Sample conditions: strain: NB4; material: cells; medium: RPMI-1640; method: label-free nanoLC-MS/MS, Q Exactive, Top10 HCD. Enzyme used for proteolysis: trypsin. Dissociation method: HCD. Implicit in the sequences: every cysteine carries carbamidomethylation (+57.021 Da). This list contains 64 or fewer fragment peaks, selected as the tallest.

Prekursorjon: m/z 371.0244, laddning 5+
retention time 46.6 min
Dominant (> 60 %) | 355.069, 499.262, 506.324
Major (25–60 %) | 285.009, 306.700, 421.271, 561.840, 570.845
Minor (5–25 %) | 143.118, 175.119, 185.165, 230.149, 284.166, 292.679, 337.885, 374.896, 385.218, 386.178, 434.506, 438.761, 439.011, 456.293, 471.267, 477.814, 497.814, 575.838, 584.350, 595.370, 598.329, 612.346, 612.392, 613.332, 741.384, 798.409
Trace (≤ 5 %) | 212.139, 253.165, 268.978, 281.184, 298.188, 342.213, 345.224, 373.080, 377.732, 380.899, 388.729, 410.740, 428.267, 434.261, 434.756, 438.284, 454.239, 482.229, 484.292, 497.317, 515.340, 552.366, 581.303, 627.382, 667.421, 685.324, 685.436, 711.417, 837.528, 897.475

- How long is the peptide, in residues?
  Residue count: 16.

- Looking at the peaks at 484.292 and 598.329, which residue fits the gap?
  Difference 114.037, in line with asparagine (N) (residue mass 114.043).

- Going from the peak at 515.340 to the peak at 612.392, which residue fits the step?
  Gap 97.052: proline (P), residue mass 97.053.

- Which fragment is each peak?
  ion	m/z
y1 +R	175.119
y4 +AIR	515.340
y5 +P	612.392
y5(2+)	306.700
y7(2+) +TK	421.271
y7(3+)	281.184
y8(2+) +I	477.814
y9(2+) +G	506.324
y9(3+)	337.885
y10(2+) +Q[Deamidated]	570.845
y10(3+)	380.899
y11(2+) +I	627.382
b4	484.292
b5 +N	598.329
b6 +I	711.417
b8 +Q[Deamidated]G	897.475
y5-NH3	595.370
y5-NH3(2+)	298.188
y9-H2O(2+)	497.317
y9-NH3(2+)	497.814
y10-H2O(2+)	561.840
b5-NH3	581.303
a2	185.165
a4	456.293
int. TK-H2O	212.139
int. TK	230.149
int. LRD	385.218
int. RDN	386.178
int. PAIR	438.284
int. LRDN	499.262

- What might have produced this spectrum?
  VLRDNIQ[Deamidated]GITKPAIRR [firm, 99%]

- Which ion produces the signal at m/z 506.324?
  The peak at m/z 506.324 belongs to y9(2+), i.e. the last 9 residues (GITKPAIRR), charge 2+.

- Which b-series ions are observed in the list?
  b4, b5, b6 and b8.

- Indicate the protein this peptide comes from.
  Histone H4 (H4C1, P62805), residues 22 to 37.